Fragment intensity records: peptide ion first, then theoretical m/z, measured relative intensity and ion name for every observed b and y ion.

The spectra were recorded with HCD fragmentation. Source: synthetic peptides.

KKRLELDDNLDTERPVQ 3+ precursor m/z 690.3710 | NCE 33
m/z 129.102 (I=22) b2^2
m/z 147.076 (I=32) y1
m/z 246.145 (I=2) y2
m/z 257.197 (I=1) b2
m/z 328.216 (I=3) b5^2
m/z 343.198 (I=12) y3
m/z 365.198 (I=2) y6^2
m/z 384.758 (I=7) b6^2
m/z 413.298 (I=2) b3
m/z 442.272 (I=17) b7^2
m/z 499.299 (I=16) y4
m/z 499.785 (I=25) b8^2
m/z 526.382 (I=1) b4
m/z 556.807 (I=54) b9^2
m/z 613.349 (I=25) b10^2
m/z 628.341 (I=20) y5
m/z 655.425 (I=7) b5
m/z 670.862 (I=13) b11^2
m/z 721.386 (I=2) b12^2
m/z 729.389 (I=62) y6
m/z 768.509 (I=4) b6
m/z 785.907 (I=2) b13^2
m/z 844.416 (I=100) y7
m/z 863.958 (I=6) b14^2
m/z 883.536 (I=9) b7
m/z 906.958 (I=2) y15^2
m/z 957.500 (I=15) y8
m/z 962.018 (I=5) b16^2
m/z 971.005 (I=3) y16^2
m/z 998.563 (I=9) b8
m/z 1071.543 (I=5) y9
m/z 1112.606 (I=12) b9
m/z 1186.570 (I=3) y10
m/z 1225.690 (I=1) b10
m/z 1301.597 (I=1) y11
m/z 1340.717 (I=1) b11

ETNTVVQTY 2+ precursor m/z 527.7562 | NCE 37
m/z 182.081 (I=100) y1
m/z 231.098 (I=6) b2
m/z 283.129 (I=35) y2
m/z 345.140 (I=4) b3
m/z 446.188 (I=14) b4
m/z 545.257 (I=8) b5
m/z 644.325 (I=4) b6

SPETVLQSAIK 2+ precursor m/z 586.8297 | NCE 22
m/z 147.113 (I=21) y1
m/z 185.092 (I=32) b2
m/z 260.197 (I=11) y2
m/z 314.135 (I=37) b3
m/z 331.234 (I=7) y3
m/z 379.742 (I=1) y7^2
m/z 415.182 (I=32) b4
m/z 418.266 (I=28) y4
m/z 494.787 (I=12) y9^2
m/z 514.251 (I=31) b5
m/z 543.314 (I=69) y10^2
m/z 546.325 (I=42) y5
m/z 627.335 (I=18) b6
m/z 659.409 (I=100) y6
m/z 755.393 (I=11) b7
m/z 758.477 (I=45) y7
m/z 842.425 (I=3) b8
m/z 859.525 (I=58) y8
m/z 913.463 (I=6) b9
m/z 988.567 (I=40) y9
m/z 1026.547 (I=13) b10

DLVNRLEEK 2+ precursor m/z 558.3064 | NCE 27
m/z 147.113 (I=43) y1
m/z 229.118 (I=55) b2
m/z 276.155 (I=80) y2
m/z 299.669 (I=1) b5^2
m/z 328.187 (I=7) b3
m/z 356.211 (I=1) b6^2
m/z 394.717 (I=4) y6^2
m/z 405.198 (I=6) y3
m/z 420.732 (I=2) b7^2
m/z 442.230 (I=1) b4
m/z 444.251 (I=40) y7^2
m/z 500.793 (I=100) y8^2
m/z 518.282 (I=5) y4
m/z 598.331 (I=8) b5
m/z 674.383 (I=4) y5
m/z 711.415 (I=9) b6
m/z 788.426 (I=28) y6
m/z 840.457 (I=66) b7
m/z 887.495 (I=26) y7
m/z 969.500 (I=36) b8

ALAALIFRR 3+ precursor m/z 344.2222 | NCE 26
m/z 175.119 (I=3) y1
m/z 185.128 (I=5) b2
m/z 239.648 (I=1) y3^2
m/z 256.166 (I=3) b3
m/z 296.190 (I=1) y4^2
m/z 331.220 (I=1) y2
m/z 352.732 (I=4) y5^2
m/z 388.250 (I=11) y6^2
m/z 423.769 (I=100) y7^2
m/z 478.288 (I=2) y3
m/z 480.311 (I=14) y8^2
m/z 591.373 (I=1) y4
m/z 704.457 (I=1) y5
m/z 775.494 (I=1) y6
m/z 846.531 (I=1) y7

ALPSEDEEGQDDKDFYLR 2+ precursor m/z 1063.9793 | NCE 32
m/z 175.119 (I=7) y1
m/z 185.128 (I=3) b2
m/z 282.181 (I=1) b3
m/z 288.203 (I=3) y2
m/z 451.266 (I=5) y3
m/z 598.335 (I=18) y4
m/z 613.283 (I=1) b6
m/z 628.799 (I=3) y10^2
m/z 693.320 (I=2) y11^2
m/z 713.362 (I=7) y5
m/z 742.325 (I=1) b7
m/z 757.842 (I=5) y12^2
m/z 815.355 (I=6) y13^2
m/z 841.457 (I=12) y6
m/z 871.368 (I=2) b8
m/z 879.876 (I=6) y14^2
m/z 923.392 (I=9) y15^2
m/z 928.389 (I=3) b9
m/z 956.484 (I=12) y7
m/z 971.919 (I=100) y16^2
m/z 1028.461 (I=4) y17^2
m/z 1071.510 (I=9) y8
m/z 1199.569 (I=4) y9
m/z 1256.591 (I=21) y10
m/z 1385.633 (I=9) y11
m/z 1514.676 (I=6) y12
m/z 1529.624 (I=1) b14
m/z 1629.703 (I=6) y13
m/z 1758.745 (I=1) y14
m/z 1845.777 (I=2) y15
m/z 1942.830 (I=3) y16

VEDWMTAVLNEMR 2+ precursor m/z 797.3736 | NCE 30
m/z 175.119 (I=7) y1
m/z 229.118 (I=9) b2
m/z 306.159 (I=7) y2
m/z 344.145 (I=34) b3
m/z 435.202 (I=6) y3
m/z 530.225 (I=9) b4
m/z 549.245 (I=18) y4
m/z 662.329 (I=41) y5
m/z 761.397 (I=41) y6
m/z 832.435 (I=43) y7
m/z 933.482 (I=100) y8
m/z 1064.523 (I=53) y9
m/z 1250.602 (I=16) y10
m/z 1365.629 (I=17) y11

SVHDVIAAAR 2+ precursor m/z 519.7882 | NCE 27
m/z 175.119 (I=3) y1
m/z 187.108 (I=2) b2
m/z 246.156 (I=1) y2
m/z 317.193 (I=2) y3
m/z 324.167 (I=13) b3
m/z 388.230 (I=7) y4
m/z 426.738 (I=100) y8^2
m/z 439.194 (I=8) b4
m/z 476.272 (I=3) y9^2
m/z 501.314 (I=15) y5
m/z 538.262 (I=7) b5
m/z 600.383 (I=13) y6
m/z 651.346 (I=3) b6
m/z 715.410 (I=32) y7
m/z 722.383 (I=1) b7
m/z 793.420 (I=1) b8
m/z 852.469 (I=10) y8
m/z 864.457 (I=1) b9

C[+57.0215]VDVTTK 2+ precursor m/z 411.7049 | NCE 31
m/z 147.113 (I=46) y1
m/z 248.160 (I=59) y2
m/z 349.208 (I=100) y3
m/z 375.133 (I=14) b3
m/z 448.277 (I=31) y4

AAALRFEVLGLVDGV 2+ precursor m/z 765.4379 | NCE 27
m/z 118.086 (I=7) y1
m/z 175.108 (I=14) y2
m/z 214.119 (I=6) b3
m/z 290.135 (I=30) y3
m/z 389.203 (I=30) y4
m/z 486.287 (I=7) b9^2
m/z 514.798 (I=50) b10^2
m/z 559.309 (I=10) y6
m/z 571.340 (I=26) b11^2
m/z 672.393 (I=14) y7
m/z 759.415 (I=22) b7
m/z 858.483 (I=43) b8
m/z 971.567 (I=64) b9
m/z 1028.589 (I=86) b10
m/z 1141.673 (I=100) b11
m/z 1240.741 (I=49) b12
m/z 1355.768 (I=10) b13

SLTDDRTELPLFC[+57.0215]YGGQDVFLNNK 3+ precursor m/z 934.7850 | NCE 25
m/z 147.113 (I=12) y1
m/z 201.123 (I=12) b2
m/z 261.156 (I=26) y2
m/z 375.199 (I=38) y3
m/z 488.283 (I=23) y4
m/z 564.780 (I=39) b10^2
m/z 621.322 (I=20) b11^2
m/z 635.351 (I=34) y5
m/z 694.856 (I=29) b12^2
m/z 707.825 (I=9) y12^2
m/z 734.420 (I=15) y6
m/z 774.872 (I=13) b13^2
m/z 781.359 (I=11) y13^2
m/z 849.446 (I=23) y7
m/z 856.403 (I=21) b14^2
m/z 886.427 (I=42) y15^2
m/z 918.416 (I=28) b8
m/z 977.505 (I=16) y8
m/z 1031.500 (I=100) b9
m/z 1034.526 (I=25) y9
m/z 1091.548 (I=64) y10
m/z 1158.036 (I=14) b20^2
m/z 1241.637 (I=25) b11
m/z 1254.611 (I=33) y11
m/z 1301.616 (I=12) y22^2
m/z 1388.706 (I=32) b12
m/z 1414.642 (I=18) y12
m/z 1548.736 (I=16) b13
m/z 1561.710 (I=13) y13